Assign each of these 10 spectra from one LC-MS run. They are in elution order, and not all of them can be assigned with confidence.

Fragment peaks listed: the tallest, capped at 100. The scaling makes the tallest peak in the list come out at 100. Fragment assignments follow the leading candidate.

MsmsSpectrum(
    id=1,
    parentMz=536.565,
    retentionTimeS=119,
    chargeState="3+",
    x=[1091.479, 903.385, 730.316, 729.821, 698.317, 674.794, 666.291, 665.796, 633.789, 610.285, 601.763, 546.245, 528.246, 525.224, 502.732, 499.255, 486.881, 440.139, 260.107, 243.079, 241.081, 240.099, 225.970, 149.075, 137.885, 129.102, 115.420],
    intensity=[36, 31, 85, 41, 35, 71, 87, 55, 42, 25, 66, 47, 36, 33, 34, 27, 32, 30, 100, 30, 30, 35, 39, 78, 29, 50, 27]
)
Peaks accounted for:
129.102  y1-H2O
243.079  b2-NH3
260.107  b2
499.255  y4
502.732  y8²⁺
546.245  y9²⁺
601.763  y10-NH3²⁺
610.285  y5-H2O
665.796  y11-H2O²⁺
666.291  y11-NH3²⁺
674.794  y11²⁺
729.821  y12-H2O²⁺
730.316  y12-NH3²⁺
903.385  y7
1091.479  y9
Peptide matches:
  MQEQSTQM[+15.9949]EHQSK - 90%
Share of listed intensity explained: 64%
Cleavages seen: 5 of 12
Order taken from the database: M1-Q2, E3-Q4, Q7-E9, H10-K13

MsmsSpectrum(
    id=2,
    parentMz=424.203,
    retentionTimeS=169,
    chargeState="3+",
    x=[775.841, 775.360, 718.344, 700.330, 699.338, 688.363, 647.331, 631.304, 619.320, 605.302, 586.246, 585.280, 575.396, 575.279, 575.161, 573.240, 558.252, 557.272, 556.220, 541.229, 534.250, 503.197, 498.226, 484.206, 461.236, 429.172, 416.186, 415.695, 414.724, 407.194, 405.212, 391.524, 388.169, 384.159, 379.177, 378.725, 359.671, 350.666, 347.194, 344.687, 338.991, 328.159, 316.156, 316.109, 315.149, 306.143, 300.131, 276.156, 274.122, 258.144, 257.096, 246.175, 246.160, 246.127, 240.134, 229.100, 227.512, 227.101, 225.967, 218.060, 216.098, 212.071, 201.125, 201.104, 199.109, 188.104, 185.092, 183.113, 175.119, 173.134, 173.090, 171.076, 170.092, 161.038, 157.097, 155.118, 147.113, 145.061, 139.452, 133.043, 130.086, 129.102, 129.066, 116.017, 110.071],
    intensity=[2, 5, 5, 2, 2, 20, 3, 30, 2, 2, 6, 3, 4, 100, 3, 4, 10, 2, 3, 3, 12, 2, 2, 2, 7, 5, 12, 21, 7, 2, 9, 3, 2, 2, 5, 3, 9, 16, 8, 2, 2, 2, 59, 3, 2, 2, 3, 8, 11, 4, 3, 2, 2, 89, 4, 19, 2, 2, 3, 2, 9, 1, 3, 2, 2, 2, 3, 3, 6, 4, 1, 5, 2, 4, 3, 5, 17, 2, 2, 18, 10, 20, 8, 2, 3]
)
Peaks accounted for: none
Peptide matches: no peptide assigned

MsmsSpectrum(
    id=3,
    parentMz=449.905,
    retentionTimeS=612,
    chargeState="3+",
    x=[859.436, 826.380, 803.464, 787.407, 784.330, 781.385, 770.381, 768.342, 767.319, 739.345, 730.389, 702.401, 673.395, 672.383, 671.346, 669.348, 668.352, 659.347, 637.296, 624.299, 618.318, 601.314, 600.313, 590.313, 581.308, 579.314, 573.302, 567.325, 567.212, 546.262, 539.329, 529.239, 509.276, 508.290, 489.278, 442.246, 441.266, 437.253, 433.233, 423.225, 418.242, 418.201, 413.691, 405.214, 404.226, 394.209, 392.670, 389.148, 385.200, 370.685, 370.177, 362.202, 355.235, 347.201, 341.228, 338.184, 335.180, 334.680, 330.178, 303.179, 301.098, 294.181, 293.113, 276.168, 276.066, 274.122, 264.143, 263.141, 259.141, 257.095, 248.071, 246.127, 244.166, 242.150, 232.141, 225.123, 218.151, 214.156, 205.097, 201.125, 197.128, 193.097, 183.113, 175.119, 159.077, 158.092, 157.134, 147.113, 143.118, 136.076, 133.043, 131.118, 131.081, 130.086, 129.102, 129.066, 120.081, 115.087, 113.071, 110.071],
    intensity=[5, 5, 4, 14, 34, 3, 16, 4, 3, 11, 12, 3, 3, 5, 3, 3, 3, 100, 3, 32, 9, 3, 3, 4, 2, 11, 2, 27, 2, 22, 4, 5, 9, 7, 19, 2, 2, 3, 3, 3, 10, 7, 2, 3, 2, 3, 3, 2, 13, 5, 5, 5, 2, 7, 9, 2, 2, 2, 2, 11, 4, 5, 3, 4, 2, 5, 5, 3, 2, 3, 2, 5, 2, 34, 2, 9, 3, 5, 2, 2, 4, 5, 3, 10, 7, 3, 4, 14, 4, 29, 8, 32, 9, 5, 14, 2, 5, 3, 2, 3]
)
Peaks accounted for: none
Peptide matches: no confident match
Seems to contain ions of: IQLQDAGR (2+, m/z 450.75): y1 175.119, y2 232.141, b2 242.150, y3 303.179, b3 355.235, y5 546.262, y6 659.347, y7 787.407

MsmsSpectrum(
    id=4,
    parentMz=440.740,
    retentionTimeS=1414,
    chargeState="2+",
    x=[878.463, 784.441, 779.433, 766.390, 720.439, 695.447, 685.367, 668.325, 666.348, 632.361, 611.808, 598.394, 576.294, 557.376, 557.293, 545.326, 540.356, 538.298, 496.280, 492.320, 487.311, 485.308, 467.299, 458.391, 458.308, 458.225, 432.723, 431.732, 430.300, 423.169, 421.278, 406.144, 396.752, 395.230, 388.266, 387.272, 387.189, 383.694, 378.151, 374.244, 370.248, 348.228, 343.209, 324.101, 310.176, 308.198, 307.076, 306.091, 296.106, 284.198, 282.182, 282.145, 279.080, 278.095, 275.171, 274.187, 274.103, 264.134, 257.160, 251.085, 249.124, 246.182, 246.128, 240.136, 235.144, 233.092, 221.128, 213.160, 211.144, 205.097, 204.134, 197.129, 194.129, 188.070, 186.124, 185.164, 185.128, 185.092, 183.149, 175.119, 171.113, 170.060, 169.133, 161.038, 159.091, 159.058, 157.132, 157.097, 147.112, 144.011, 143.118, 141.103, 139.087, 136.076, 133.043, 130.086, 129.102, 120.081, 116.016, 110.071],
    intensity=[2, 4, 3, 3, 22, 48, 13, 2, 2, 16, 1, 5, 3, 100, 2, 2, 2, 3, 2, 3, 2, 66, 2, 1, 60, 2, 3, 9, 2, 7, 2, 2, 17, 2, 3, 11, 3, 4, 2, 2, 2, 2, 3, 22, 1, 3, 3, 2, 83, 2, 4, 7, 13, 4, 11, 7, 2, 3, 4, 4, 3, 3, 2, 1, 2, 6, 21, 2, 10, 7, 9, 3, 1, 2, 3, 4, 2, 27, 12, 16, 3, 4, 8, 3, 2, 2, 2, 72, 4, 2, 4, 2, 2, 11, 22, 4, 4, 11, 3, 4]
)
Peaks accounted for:
133.043  a1
136.076  imm Y
143.118  int(VA-CO)
157.132  int(AL-CO)
171.113  int(VA)
175.119  y1
185.128  int(AL)
185.164  int(LV-CO)
213.160  int(LV)
257.160  y2-NH3
274.187  y2
284.198  int(VAL)
296.106  a2
306.091  b2-H2O
324.101  b2
370.248  y3-NH3
387.272  y3
423.169  b3
431.732  precursor-H2O²⁺
458.308  y4
557.376  y5
720.439  y6
Peptide matches:
  C[+57.0215]YVALVR - 98%
Share of listed intensity explained: 43%
Cleavages seen: 6 of 6
Order taken from the database: none

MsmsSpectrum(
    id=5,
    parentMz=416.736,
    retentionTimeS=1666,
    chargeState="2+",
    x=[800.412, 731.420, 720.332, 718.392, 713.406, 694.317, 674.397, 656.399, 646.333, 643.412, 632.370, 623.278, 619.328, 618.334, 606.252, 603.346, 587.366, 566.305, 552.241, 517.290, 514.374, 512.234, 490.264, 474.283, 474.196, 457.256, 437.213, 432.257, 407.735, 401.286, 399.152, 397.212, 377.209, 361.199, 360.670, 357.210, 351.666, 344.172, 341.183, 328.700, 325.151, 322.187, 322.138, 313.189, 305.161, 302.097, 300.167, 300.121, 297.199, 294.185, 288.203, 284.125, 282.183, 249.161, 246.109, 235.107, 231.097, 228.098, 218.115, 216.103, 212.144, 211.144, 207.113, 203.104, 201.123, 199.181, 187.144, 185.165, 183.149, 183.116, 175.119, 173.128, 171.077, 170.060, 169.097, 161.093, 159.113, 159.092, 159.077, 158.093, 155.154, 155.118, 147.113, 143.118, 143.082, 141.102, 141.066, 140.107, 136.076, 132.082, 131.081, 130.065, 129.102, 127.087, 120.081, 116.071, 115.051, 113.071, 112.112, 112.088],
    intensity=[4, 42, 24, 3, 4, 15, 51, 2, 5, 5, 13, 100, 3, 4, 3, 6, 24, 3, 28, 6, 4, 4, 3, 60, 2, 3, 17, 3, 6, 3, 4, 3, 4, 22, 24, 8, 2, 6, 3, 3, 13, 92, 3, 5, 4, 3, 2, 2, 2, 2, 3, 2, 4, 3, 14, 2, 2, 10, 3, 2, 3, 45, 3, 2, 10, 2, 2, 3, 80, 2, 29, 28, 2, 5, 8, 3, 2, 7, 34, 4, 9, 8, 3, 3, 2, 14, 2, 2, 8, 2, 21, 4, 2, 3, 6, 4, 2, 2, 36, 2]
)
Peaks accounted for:
112.088  imm R-NH3
131.081  a2
141.066  b2-H2O
158.093  y1-NH3
159.077  b2
159.092  imm W
175.119  y1
218.115  a3
228.098  b3-H2O
246.109  b3
294.185  y4²⁺
328.700  y5-H2O²⁺
341.183  b4-H2O
344.172  y2-NH3
357.210  y6-H2O²⁺
361.199  y2
407.735  precursor-H2O²⁺
457.256  y3-NH3
474.283  y3
587.366  y4
674.397  y5
713.406  y6-H2O
731.420  y6
Peptide matches:
  TGSILWR - 98%
Share of listed intensity explained: 32%
Cleavages seen: 6 of 6
Order taken from the database: none

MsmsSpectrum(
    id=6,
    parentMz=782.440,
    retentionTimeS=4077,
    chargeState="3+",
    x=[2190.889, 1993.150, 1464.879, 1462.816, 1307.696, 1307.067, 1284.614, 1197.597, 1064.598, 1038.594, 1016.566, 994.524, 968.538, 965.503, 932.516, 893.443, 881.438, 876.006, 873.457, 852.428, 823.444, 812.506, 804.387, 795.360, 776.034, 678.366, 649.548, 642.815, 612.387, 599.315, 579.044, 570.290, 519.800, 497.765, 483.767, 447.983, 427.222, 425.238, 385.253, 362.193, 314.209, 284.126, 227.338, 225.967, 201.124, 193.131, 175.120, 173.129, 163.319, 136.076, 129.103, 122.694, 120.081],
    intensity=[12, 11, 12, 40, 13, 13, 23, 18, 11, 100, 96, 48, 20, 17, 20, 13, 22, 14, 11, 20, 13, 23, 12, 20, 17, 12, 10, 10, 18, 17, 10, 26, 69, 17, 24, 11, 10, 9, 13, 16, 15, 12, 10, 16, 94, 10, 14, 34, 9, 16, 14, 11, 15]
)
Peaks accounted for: none
Peptide matches: unknown

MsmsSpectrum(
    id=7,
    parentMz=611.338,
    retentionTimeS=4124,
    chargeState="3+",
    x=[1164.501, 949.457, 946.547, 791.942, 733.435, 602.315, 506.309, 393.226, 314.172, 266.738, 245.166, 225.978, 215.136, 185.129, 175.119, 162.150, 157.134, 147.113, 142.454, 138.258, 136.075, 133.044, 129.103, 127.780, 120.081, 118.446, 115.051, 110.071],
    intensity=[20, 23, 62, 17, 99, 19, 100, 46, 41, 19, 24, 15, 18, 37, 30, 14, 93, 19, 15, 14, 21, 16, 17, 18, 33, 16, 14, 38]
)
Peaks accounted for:
115.051  int(GG)
120.081  imm F
157.134  a2
175.119  y1
185.129  b2
314.172  b3
393.226  y3
506.309  y4
733.435  y6
946.547  y9
Peptide matches:
  AIEVGSTDIGGVNIIAFR - 90%
Share of listed intensity explained: 62%
Cleavages seen: 7 of 17
Order taken from the database: A1-I2, V4-I9, G10-V12, N13-I14, A16-F17

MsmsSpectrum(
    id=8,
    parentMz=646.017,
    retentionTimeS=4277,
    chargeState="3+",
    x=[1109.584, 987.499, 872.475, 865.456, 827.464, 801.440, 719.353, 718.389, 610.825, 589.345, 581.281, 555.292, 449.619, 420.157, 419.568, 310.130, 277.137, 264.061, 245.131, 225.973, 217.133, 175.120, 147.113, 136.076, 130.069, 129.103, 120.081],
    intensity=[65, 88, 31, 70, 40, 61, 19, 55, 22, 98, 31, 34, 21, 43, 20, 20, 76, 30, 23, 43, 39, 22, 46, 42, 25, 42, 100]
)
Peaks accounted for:
120.081  imm F
175.120  y1
217.133  int(PF-CO)
245.131  int(PF)
555.292  y9²⁺
589.345  y5
718.389  y6
827.464  b7
865.456  y7
1109.584  y9
Peptide matches:
  LKDQTLQPFFEGLFPR - 90%
Share of listed intensity explained: 45%
Cleavages seen: 5 of 15
Order taken from the database: L1-Q7, P8-F9, G12-P15

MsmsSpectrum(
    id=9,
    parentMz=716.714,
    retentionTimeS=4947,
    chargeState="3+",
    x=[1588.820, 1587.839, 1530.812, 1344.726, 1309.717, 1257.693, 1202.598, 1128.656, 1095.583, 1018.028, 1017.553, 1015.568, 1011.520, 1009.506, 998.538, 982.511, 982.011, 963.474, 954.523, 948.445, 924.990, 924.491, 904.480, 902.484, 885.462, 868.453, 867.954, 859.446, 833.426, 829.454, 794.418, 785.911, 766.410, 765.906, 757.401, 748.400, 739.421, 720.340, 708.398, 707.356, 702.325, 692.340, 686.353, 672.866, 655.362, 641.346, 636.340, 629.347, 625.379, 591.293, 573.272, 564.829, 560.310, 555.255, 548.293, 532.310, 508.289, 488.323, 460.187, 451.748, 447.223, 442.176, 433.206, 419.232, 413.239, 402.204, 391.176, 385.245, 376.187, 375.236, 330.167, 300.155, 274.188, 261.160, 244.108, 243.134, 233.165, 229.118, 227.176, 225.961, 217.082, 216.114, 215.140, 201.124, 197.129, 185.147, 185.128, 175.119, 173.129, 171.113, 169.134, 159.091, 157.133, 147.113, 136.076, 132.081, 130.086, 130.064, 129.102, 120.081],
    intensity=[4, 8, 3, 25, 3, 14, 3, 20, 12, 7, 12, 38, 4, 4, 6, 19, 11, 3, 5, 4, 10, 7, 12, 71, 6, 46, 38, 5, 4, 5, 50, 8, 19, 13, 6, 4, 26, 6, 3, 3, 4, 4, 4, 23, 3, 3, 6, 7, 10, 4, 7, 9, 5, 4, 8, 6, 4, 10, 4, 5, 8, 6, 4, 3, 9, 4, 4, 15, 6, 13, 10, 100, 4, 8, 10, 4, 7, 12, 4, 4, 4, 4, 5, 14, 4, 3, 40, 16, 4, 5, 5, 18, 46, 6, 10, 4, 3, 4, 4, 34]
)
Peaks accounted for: none
Peptide matches: none found
Seems to contain ions of: LADLFGWSELIYNHLTVR (3+, m/z 716.38): y1 175.119, b2 185.128, y2 274.188, b3 300.155, y3 375.236, b4 413.239, b5 560.310, y5 625.379, y6 739.421, y7 902.484, y8 1015.568, y9 1128.656, y10 1257.693, y11 1344.726, y12 1530.812

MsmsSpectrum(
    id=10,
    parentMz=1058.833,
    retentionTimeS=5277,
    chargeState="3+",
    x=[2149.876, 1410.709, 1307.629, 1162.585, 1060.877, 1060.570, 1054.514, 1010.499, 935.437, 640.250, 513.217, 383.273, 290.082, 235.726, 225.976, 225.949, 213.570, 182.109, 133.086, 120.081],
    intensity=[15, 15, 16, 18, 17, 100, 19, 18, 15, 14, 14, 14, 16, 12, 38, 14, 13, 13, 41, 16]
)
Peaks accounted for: none
Peptide matches: unassigned

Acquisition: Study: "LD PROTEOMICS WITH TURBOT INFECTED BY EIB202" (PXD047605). Derived from Scophthalmus maximus. Turbot were injected intraperitoneally with PBS, live Edwardsiella piscicida EIB202, or inactivated EIB202 to test how immune stimulation changes the liver lipid droplet proteome. Liver lipid droplets were isolated 48 hours after injection and analysed by label-free quantitative proteomics. The sample: material: liver lipid droplets; time: 48 hours post-injection; treatment: PBS injection (control). The protease used was trypsin. The fragmentation method was HCD, and the measurements were made on Q Exactive HF.